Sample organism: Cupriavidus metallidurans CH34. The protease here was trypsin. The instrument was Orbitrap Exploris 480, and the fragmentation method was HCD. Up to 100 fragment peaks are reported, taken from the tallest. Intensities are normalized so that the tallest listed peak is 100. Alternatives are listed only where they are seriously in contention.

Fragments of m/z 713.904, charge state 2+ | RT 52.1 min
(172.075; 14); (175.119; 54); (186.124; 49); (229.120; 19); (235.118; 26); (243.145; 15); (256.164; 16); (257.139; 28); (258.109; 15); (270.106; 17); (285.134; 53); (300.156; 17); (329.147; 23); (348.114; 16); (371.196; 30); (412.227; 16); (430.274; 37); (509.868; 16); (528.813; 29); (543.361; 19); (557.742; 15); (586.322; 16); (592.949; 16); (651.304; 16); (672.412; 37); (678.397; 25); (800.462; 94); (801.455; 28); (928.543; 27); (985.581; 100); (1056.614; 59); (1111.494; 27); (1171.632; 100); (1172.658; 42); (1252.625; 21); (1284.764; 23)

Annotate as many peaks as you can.
175.119 y1, 186.124 internal-GK, 229.120 internal-ID, 256.164 b3, 258.109 internal-QE, 300.156 internal-AID, 371.196 b4, 430.274 y4, 528.813 y10++, 543.361 y5, 586.322 y11++, 672.412 y6, 678.397 y13++, 800.462 y7, 928.543 y8, 985.581 y9, 1056.614 y10, 1171.632 y11

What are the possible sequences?
AAIDAGKQEIALAR
Probability: 0.99

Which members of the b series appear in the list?
b3 and b4.

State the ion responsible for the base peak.
m/z 1171.632 is y11: the last 11 residues (DAGKQEIALAR), charge 1+.